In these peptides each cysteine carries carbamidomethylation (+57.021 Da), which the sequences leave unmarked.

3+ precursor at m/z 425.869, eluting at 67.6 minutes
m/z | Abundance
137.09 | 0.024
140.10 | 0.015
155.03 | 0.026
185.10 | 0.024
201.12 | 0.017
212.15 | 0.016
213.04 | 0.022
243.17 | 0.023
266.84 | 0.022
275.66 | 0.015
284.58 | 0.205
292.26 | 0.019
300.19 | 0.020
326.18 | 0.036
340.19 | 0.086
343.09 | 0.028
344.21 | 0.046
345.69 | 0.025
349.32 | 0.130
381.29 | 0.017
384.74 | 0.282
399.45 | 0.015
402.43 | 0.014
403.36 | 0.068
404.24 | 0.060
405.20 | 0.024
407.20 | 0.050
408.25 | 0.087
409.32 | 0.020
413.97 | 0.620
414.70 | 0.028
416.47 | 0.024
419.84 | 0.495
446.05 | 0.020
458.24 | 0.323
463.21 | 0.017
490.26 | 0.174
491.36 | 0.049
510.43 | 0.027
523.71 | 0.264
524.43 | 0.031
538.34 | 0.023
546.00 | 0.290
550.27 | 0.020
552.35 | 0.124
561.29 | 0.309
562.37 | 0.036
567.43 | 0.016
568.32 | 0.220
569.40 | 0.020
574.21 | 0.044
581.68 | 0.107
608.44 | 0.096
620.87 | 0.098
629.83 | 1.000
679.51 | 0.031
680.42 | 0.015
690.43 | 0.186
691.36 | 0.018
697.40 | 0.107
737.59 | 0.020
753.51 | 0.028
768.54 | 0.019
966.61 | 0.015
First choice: QTMFAEFEHK[Label:13C(6)15N(2)] [0.99]
Modified residues: a heavy SILAC label on K10 | Formula: C51[13C]6H82N12[15N]2O17S | Monoisotopic mass: 1274.5845 Da | Bond coverage: 7 of 9 | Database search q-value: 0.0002 | Protein: Oligopeptidase F (NWMN_0870, A0A0H3KBV6) | Residues the ladder does not order: F7-H9
Identified fragments: y(1)-18 = 137.09, y(1) = 155.03, b(2)-17 = 213.04, y(4)^2+ = 284.58, y(5)-18^2+ = 340.19, b(3)-18 = 343.09, b(6)-18^2+ = 345.69, y(5)^2+ = 349.32, y(6)^2+ = 384.74, y(3)-18 = 403.36, parent-18^3+ = 419.84, y(7)^2+ = 458.24, b(4)-18 = 490.26, b(4)-18 13C = 491.36, y(8)^2+ = 523.71, b(9)-18^2+ = 552.35, b(9)^2+ = 561.29, y(4) = 568.32, y(4) 13C = 569.40, y(9)^2+ = 574.21, b(6)-18 = 690.43, b(6)-18 13C = 691.36, y(5) = 697.40

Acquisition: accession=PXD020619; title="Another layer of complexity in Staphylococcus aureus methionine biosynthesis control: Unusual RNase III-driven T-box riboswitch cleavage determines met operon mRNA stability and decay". Sample origin: Staphylococcus aureus subsp. aureus str. Newman. Proteins were proteolysed with trypsin. Precursor fragmentation: CID. The fragment scans are low resolution (about ±0.5 m/z).